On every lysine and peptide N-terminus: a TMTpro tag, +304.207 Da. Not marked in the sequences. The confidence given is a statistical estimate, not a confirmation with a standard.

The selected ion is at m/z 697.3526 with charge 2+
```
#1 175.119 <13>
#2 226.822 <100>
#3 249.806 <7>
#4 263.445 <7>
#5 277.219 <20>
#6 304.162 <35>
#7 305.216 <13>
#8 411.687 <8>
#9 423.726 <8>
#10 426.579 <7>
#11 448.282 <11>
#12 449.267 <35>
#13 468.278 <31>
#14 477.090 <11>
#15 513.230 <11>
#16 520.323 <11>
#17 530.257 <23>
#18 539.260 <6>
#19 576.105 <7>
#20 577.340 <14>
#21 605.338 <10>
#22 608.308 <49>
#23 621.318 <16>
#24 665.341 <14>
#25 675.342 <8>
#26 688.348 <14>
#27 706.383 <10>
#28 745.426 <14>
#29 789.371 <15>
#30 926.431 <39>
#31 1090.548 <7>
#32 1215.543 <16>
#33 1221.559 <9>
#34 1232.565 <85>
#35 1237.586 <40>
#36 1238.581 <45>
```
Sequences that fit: {"YHTASPEER": "99%"}
Theoretical neutral mass: 1392.6958 Da
Intensity explained: 31%
Backbone bonds with an ion: 6 of 8
Protein match: Putative hydrolase (Bd0407, Q6MQQ3)
Neutral mass: 1392.691 Da
Stretches of unproven order: A4-S5, P6-E7
Annotation:
175.119: y1
304.162: y2
530.257: y4
789.371: y7
926.431: y8
468.278: b1
605.338: b2
706.383: b3
1090.548: b7
513.230: y4-NH3
423.726: b5-H2O 2+
577.340: a2
688.348: prec-H2O 2+
305.216: tag ion

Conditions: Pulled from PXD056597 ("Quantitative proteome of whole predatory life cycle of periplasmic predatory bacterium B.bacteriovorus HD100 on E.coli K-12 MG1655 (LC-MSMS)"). The sample derives from Bdellovibrio bacteriovorus HD100. Sample conditions: strain: HD100 and K-12 MG1655; material: cell pellet; genotype: wild type; medium: Ca/HEPES buffer. Protein digestion was performed with trypsin. Instrument used: Orbitrap Fusion Lumos.